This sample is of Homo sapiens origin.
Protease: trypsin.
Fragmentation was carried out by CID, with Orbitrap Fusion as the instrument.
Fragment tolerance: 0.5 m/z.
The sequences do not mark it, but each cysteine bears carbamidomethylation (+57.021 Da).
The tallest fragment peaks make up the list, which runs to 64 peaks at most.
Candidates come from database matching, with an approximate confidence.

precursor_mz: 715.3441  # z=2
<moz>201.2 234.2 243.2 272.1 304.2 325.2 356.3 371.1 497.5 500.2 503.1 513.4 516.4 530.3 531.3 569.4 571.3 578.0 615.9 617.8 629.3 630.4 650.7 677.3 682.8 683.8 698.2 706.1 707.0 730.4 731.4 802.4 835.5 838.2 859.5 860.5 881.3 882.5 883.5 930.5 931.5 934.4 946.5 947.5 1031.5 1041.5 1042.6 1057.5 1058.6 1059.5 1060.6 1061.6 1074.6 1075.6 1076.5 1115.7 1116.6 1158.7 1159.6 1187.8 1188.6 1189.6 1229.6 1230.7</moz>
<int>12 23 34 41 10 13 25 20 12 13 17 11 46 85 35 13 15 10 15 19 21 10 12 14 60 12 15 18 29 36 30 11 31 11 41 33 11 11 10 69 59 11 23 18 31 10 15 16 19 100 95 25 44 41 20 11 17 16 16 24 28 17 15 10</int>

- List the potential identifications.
  EAAVEAETVPEER
Reliability: confident

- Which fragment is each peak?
  - b2, 201.2
- b3, 272.1
- y2, 304.2
- b4, 371.1
- b5, 500.2
- y4, 530.3
- y4 13C, 531.3
- b6, 571.3
- y5, 629.3
- y5 13C, 630.4
- y6, 730.4
- y7, 859.5
- b9-H2O, 882.5
- y8, 930.5
- y9-H2O, 1041.5
- y9, 1059.5
- y10, 1158.7
- y11, 1229.6
- y11 13C, 1230.7

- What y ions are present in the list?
  y2, y4, y5, y6, y7, y8, y9, y10 and y11.

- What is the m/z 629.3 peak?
  mz=629.3; ion=y5; description=the last 5 residues (VPEER), charge 1+

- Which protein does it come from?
  Ankyrin repeat domain-containing protein 11 (ANKRD11, Q6UB99), residues 2218 to 2230.

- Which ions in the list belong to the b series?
  b2, b3, b4, b5 and b6.